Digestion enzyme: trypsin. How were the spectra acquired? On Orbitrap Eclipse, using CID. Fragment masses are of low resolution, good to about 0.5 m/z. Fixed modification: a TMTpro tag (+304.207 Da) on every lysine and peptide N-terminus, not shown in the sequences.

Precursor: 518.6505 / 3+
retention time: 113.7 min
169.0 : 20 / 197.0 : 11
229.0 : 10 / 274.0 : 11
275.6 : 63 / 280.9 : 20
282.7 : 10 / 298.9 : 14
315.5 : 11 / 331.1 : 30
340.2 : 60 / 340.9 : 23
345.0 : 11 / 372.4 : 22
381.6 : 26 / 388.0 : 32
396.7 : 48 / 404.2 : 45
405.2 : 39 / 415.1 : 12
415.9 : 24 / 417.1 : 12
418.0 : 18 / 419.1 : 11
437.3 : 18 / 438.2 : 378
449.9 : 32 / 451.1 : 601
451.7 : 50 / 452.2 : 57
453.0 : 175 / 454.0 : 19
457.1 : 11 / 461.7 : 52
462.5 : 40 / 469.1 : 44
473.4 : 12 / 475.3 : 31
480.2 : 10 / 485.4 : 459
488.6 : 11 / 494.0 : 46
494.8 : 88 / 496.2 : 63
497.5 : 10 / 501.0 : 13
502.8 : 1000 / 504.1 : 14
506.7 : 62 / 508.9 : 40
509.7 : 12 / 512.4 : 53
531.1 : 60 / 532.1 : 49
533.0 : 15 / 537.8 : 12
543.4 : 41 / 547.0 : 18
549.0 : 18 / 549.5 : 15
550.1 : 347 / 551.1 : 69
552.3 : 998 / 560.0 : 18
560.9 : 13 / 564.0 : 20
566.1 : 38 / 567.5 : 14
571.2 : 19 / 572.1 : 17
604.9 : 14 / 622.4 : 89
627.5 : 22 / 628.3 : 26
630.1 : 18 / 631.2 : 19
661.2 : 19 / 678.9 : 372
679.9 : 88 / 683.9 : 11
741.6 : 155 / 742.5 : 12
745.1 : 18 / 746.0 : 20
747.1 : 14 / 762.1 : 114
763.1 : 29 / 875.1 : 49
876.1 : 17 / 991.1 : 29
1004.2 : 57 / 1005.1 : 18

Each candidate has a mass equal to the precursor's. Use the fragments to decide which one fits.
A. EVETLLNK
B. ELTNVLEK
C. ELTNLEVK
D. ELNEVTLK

C = ELTNLEVK.

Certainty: 99%
Peak labels: 451.1 y1, 550.1 y2, 275.6 y2++, 396.7 y4++, 762.1 b4, 381.6 b4++, 438.2 b5++, 502.8 b6++, 552.3 b7++, 551.1 y2 isotope, 763.1 b4 isotope